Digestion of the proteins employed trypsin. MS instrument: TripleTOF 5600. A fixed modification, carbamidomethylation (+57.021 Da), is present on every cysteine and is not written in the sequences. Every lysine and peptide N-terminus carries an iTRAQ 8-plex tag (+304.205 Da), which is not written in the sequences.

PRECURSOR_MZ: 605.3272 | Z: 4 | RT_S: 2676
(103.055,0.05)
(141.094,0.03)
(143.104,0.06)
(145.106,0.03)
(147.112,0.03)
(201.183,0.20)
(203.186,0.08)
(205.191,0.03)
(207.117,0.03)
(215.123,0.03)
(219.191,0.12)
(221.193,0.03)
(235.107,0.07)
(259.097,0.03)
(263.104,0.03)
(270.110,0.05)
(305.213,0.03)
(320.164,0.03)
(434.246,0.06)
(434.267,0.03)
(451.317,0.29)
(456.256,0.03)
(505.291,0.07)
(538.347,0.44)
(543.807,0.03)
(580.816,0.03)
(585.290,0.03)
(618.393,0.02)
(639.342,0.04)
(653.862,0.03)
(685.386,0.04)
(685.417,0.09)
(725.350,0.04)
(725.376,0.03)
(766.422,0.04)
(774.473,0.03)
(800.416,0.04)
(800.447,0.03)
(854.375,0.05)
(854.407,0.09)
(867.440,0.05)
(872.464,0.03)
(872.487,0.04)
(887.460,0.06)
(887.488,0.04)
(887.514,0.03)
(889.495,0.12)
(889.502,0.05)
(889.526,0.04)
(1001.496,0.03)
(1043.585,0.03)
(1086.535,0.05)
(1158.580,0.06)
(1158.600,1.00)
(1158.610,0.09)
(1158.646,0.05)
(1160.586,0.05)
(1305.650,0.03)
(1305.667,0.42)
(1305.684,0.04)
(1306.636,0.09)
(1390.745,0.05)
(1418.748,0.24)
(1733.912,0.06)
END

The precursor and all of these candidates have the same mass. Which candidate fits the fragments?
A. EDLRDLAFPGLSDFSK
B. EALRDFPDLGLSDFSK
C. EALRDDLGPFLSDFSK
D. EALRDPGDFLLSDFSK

D
b and y ions matched: 9 for A, 12 for B, 12 for C and 15 for D.

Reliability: 99%
Assigned peaks: 538.347 [y2], 1305.667 [b9], 451.317 [y1], 1418.748 [b10], 685.417 [y3], 1158.610 [b8], 505.291 [b2], 1733.912 [b13], 867.440 [b13++], 889.502 [b5], 766.422 [b11++], 872.487 [b5-NH3], 887.488 [y5], 800.447 [y4], 305.213 [tag ion], 456.256 [int ALRD], 774.473 [b4], 1043.585 [b7]